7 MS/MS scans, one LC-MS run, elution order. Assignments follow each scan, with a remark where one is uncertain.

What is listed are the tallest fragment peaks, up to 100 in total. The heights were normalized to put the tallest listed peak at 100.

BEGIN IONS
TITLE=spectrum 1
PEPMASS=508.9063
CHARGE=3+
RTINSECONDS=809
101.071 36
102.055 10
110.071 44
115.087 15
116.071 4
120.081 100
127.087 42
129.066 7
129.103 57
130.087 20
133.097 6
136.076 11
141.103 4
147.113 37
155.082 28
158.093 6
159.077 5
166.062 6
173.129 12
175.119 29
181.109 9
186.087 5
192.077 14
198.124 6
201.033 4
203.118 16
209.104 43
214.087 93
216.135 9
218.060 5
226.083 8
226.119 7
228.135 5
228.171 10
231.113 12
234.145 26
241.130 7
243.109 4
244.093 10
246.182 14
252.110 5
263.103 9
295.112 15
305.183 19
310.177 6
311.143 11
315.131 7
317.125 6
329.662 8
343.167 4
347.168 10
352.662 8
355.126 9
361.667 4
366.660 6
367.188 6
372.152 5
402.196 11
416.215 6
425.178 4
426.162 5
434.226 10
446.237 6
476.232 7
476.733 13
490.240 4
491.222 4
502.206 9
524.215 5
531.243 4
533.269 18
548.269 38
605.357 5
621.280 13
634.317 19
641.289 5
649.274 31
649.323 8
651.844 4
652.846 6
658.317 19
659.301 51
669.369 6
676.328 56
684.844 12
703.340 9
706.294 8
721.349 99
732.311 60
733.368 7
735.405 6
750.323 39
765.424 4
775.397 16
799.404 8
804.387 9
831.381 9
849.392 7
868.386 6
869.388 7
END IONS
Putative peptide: unknown
Observed mass: 1523.697 Da

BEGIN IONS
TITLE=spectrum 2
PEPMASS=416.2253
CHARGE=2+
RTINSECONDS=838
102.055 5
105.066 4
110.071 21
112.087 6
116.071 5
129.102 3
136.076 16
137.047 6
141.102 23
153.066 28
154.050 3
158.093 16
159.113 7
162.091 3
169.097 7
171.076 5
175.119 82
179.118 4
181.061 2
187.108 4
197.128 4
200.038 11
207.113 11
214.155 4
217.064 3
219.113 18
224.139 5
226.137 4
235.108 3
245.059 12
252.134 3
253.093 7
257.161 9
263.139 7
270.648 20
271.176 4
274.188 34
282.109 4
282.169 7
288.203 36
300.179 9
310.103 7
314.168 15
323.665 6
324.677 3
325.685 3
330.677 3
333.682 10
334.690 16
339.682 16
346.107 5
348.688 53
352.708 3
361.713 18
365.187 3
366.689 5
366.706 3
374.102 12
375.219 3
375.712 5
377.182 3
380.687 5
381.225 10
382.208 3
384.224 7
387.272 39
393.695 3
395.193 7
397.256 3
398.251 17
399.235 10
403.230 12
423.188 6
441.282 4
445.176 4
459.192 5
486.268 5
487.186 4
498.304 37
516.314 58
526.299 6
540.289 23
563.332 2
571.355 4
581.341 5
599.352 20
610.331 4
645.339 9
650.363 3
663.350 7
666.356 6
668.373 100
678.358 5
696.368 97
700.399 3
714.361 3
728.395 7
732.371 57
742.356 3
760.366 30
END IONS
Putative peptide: VS[-18.0106]M[+15.9949]ELVR 0.70; VSM[+15.9949]E[-18.0106]LVR 0.20
Too few site-determining ions to place the modification firmly.
From protein: Alpha-1B-glycoprotein (A1bg, Q19LI2); Position in protein: 448-454; Observed mass: 830.436 Da
Interpreted peaks (top candidate): 175.12 y1 | 274.19 y2 | 387.27 y3 | 516.31 y4 | 663.35 y5 | 732.37 y6 | 366.69 y6^2 | 169.10 b2 | 445.18 b4 | 158.09 y1-17 | 257.16 y2-17 | 498.30 y4-18 | 599.35 y5-64 | 645.34 y5-18 | 323.67 y5-17^2 | 668.37 y6-64 | 714.36 y6-18 | 334.69 y6-64^2 | 252.13 b3-64 | 141.10 a2 | 384.22 parent-64^2 | 346.11 internal S[-18.0106]M[+15.9949]E | 459.19 internal S[-18.0106]M[+15.9949]EL | 102.06 Imm-E | 112.09 Imm-R-17

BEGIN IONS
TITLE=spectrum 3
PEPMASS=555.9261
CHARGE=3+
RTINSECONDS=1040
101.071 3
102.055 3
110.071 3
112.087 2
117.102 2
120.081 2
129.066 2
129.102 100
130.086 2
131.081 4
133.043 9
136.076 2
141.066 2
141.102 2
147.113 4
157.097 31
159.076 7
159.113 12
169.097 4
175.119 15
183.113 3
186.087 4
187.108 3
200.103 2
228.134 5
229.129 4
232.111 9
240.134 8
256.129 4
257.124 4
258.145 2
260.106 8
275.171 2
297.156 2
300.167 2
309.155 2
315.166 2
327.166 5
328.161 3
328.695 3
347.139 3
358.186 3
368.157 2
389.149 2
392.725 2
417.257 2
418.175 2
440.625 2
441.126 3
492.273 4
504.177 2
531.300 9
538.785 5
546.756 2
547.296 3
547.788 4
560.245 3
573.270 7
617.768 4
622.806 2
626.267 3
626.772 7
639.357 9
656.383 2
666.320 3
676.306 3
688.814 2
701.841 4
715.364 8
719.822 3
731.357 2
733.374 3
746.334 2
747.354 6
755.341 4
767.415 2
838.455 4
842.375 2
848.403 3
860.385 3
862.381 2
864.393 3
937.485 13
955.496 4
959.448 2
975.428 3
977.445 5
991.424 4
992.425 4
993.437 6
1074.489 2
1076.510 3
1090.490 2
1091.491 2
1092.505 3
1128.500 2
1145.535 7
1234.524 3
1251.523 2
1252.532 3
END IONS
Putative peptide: GVASVC[+57.0215]VEDW[+31.9898]NNRK 0.90
Formula: C68H108N22O25S; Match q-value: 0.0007; From protein: Immunoglobulin heavy constant mu (Ighm, P01872); Position in protein: 287-300; Observed mass: 1664.756 Da
Interpreted peaks: 147.11 y1 | 417.26 y3 | 531.30 y4 | 864.39 y6 | 993.44 y7 | 1092.51 y8 | 546.76 y8^2 | 1252.53 y9 | 626.77 y9^2 | 676.31 y10^2 | 719.82 y11^2 | 755.34 y12^2 | 157.10 b2 | 228.13 b3 | 315.17 b4 | 130.09 y1-17 | 975.43 y7-18 | 1074.49 y8-18 | 1234.52 y9-18 | 617.77 y9-18^2 | 746.33 y12-18^2 | 297.16 b4-18 | 129.10 a2 | 131.08 internal AS-28 | 141.07 internal AS-18 | 159.08 internal AS | 159.11 internal SV-28 | 169.10 internal SV-18 | 187.11 internal SV | 232.11 internal VC[+57.0215]-28 | 240.13 internal VAS-18 | 258.15 internal VAS | 260.11 internal VC[+57.0215] | 347.14 internal SVC[+57.0215] | 389.15 internal C[+57.0215]VE | 418.18 internal ASVC[+57.0215] | 504.18 internal C[+57.0215]VED | 102.06 Imm-E | 112.09 Imm-R-17 | 133.04 Imm-C(cam)

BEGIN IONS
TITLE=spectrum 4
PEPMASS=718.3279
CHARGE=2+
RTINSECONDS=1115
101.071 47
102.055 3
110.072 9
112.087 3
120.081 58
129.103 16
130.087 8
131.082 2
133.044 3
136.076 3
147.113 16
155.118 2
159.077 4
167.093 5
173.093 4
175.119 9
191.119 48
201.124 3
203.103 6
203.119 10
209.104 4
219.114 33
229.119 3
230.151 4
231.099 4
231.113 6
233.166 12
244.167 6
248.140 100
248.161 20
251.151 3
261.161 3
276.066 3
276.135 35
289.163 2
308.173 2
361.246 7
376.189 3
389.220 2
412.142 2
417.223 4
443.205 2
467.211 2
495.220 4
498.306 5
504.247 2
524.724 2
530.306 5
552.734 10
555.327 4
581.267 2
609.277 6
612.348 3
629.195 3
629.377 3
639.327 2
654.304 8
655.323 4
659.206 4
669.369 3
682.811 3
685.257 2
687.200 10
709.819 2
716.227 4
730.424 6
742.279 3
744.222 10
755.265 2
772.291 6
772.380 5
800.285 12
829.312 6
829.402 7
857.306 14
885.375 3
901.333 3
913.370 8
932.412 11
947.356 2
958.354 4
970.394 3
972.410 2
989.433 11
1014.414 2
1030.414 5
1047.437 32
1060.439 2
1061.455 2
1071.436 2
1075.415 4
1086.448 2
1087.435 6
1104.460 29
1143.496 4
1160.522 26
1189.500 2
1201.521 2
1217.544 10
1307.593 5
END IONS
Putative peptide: AFIDC[+57.0215]C[+57.0215]NH[+57.0215]ITK 0.70
Observed mass: 1434.641 Da
Interpreted peaks: 147.11 y1 | 248.16 y2 | 361.25 y3 | 555.33 y4 | 669.37 y5 | 829.40 y6 | 989.43 y7 | 495.22 y7^2 | 1104.46 y8 | 552.73 y8^2 | 1217.54 y9 | 609.28 y9^2 | 682.81 y10^2 | 219.11 b2 | 1075.42 b8 | 129.10 y1-18 | 130.09 y1-17 | 230.15 y2-18 | 972.41 y7-17 | 1086.45 y8-18 | 1087.44 y8-17 | 191.12 a2 | 709.82 parent-17^2 | 376.19 internal FID | 629.20 internal C[+57.0215]C[+57.0215]NH[+57.0215] | 110.07 Imm-H | 120.08 Imm-F | 133.04 Imm-C(cam)

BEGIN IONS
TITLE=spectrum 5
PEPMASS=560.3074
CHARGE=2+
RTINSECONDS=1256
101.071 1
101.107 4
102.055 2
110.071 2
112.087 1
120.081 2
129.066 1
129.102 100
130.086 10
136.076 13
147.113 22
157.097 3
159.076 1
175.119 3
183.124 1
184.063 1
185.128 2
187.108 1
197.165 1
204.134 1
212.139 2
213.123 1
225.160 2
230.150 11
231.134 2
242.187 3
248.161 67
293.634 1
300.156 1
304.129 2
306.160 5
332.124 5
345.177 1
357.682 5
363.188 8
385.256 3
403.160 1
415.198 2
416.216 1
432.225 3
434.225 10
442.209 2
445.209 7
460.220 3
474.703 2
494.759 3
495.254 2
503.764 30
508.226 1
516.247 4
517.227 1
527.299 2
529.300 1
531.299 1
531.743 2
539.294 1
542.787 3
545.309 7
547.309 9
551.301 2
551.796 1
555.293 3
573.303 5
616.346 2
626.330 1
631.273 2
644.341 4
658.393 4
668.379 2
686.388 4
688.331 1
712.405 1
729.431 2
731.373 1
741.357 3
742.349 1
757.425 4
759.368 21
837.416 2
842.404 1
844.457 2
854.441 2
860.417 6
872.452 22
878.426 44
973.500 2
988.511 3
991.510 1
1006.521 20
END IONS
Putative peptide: LKD[-18.0106]SFLADTK 0.55; LKDS[-18.0106]FLADTK 0.30
Too few site-determining ions to place the modification firmly.
Observed mass: 1118.600 Da
Interpreted peaks (top candidate): 147.11 y1 | 248.16 y2 | 363.19 y3 | 434.23 y4 | 547.31 y5 | 878.43 y8 | 1006.52 y9 | 503.76 y9^2 | 242.19 b2 | 573.30 b5 | 686.39 b6 | 757.43 b7 | 872.45 b8 | 973.50 b9 | 129.10 y1-18 | 130.09 y1-17 | 230.15 y2-18 | 231.13 y2-17 | 345.18 y3-18 | 416.22 y4-18 | 529.30 y5-18 | 860.42 y8-18 | 988.51 y9-18 | 494.76 y9-18^2 | 495.25 y9-17^2 | 225.16 b2-17 | 555.29 b5-18 | 668.38 b6-18 | 854.44 b8-18 | 545.31 a5 | 658.39 a6 | 729.43 a7 | 844.46 a8 | 551.30 parent-18^2 | 551.80 parent-17^2 | 185.13 internal LA | 300.16 internal LAD | 332.12 internal D[-18.0106]SF | 445.21 internal D[-18.0106]SFL | 460.22 internal KD[-18.0106]SF | 101.11 Imm-K | 120.08 Imm-F

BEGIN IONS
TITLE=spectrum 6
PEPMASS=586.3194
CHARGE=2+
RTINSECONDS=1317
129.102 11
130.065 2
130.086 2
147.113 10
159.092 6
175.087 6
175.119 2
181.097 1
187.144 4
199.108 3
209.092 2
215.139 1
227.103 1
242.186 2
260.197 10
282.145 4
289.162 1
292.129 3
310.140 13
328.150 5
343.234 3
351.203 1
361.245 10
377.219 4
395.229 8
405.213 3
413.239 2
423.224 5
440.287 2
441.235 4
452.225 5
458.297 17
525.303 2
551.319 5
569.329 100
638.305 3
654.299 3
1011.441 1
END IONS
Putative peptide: PEITAGGSGAALK 0.85
Formula: C50H86N14O18; Observed mass: 1170.624 Da
Interpreted peaks: 147.11 y1 | 260.20 y2 | 227.10 b2 | 441.24 b4 | 129.10 y1-18 | 130.09 y1-17 | 242.19 y2-18 | 209.09 b2-18 | 423.22 b4-18 | 199.11 a2 | 413.24 a4

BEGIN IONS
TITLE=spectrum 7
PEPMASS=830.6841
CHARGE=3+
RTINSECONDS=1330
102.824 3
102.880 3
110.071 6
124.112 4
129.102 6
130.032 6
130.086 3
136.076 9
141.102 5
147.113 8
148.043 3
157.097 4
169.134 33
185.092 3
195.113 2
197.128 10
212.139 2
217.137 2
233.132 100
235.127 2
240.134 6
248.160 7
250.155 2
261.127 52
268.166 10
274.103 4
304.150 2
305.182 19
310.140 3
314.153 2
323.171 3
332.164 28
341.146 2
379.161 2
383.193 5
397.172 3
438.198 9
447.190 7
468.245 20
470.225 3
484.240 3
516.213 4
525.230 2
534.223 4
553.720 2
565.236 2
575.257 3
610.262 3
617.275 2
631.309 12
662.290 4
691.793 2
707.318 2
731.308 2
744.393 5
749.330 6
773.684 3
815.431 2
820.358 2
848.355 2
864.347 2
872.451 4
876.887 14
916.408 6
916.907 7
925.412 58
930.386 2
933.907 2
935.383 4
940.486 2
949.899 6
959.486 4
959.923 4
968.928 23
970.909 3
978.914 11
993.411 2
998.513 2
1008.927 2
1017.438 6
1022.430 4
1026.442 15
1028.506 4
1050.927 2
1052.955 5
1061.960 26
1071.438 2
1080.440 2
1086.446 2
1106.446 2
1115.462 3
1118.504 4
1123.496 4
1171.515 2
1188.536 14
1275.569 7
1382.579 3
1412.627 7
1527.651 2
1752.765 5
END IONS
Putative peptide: no peptide assigned
Observed mass: 2489.030 Da

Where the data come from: The analysed material came from Mus musculus. The sample: material: blood plasma. Protease for the digest: trypsin. The fragmentation method was HCD.